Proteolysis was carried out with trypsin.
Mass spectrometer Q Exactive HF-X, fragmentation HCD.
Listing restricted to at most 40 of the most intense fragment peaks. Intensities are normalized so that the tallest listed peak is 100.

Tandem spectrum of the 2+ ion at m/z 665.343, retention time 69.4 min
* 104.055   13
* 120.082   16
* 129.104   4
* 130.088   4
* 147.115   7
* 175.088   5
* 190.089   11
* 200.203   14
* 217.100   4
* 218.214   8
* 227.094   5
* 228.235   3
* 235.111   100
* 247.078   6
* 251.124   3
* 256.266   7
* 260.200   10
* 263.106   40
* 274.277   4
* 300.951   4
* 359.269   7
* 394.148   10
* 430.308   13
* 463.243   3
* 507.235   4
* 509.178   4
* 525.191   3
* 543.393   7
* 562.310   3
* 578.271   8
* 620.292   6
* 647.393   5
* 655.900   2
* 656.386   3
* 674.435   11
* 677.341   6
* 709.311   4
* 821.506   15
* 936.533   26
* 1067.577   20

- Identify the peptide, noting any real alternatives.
    DFMDFMIAVLK (prob. 99%)

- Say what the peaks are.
  * 104.055 = imm(M)
* 120.082 = imm(F)
* 129.104 = y1-H2O
* 130.088 = y1-NH3
* 147.115 = y1
* 235.111 = a2
* 247.078 = internal-MD
* 260.200 = y2
* 263.106 = b2
* 359.269 = y3
* 394.148 = b3
* 430.308 = y4
* 463.243 = internal-FMIA
* 507.235 = internal-DFMI
* 509.178 = b4
* 525.191 = internal-MDFM
* 543.393 = y5
* 674.435 = y6
* 821.506 = y7
* 936.533 = y8
* 1067.577 = y9

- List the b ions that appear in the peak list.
  b2, b3 and b4.